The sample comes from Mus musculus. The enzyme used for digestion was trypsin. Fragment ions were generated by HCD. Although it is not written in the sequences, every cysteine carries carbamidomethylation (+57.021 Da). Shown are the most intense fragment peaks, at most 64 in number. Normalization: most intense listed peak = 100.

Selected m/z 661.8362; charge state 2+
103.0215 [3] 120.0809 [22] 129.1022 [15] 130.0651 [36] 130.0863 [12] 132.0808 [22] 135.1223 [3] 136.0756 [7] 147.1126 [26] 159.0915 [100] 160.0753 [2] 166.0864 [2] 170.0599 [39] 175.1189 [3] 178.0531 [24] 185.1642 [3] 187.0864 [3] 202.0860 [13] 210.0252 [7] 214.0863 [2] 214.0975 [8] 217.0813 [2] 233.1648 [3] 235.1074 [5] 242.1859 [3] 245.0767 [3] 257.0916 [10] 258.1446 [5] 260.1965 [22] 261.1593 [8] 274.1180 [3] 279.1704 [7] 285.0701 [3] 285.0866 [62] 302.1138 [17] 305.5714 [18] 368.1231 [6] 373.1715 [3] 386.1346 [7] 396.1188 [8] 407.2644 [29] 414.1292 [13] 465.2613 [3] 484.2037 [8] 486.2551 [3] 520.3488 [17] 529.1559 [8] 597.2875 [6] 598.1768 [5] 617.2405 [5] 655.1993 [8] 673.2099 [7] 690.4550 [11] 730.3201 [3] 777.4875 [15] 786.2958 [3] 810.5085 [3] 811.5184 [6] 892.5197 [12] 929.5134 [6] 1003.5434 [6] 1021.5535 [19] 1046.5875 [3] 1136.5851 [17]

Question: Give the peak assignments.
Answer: 147.1126 -> y1 +K | 260.1965 -> y2 +L | 407.2644 -> y3 +F | 520.3488 -> y4 +L | 690.4550 -> y6 +GL | 777.4875 -> y7 +S | 892.5197 -> y8 +D | 1021.5535 -> y9 +E | 1136.5851 -> y10 +D | 302.1138 -> b2 +WD | 129.1022 -> y1-H2O | 130.0863 -> y1-NH3 | 242.1859 -> y2-H2O | 1003.5434 -> y9-H2O | 274.1180 -> a2 | 217.0813 -> internal DE-CO | 233.1648 -> internal LF-CO | 245.0767 -> internal DE | 258.1446 -> internal SGL | 261.1593 -> internal LF | 373.1715 -> internal DSGL | 120.0809 -> imm(F) | 159.0915 -> imm(W)

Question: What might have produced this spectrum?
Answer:
#1 WDEDSGLLFLK - near certain, 99%

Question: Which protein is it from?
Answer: Cell migration-inducing and hyaluronan-binding protein (Cemip, Q8BI06), residues 1131 to 1141.

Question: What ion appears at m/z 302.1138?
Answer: m/z 302.1138, ion b2, the first 2 residues (WD), charge 1+.

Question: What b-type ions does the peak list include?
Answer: b2.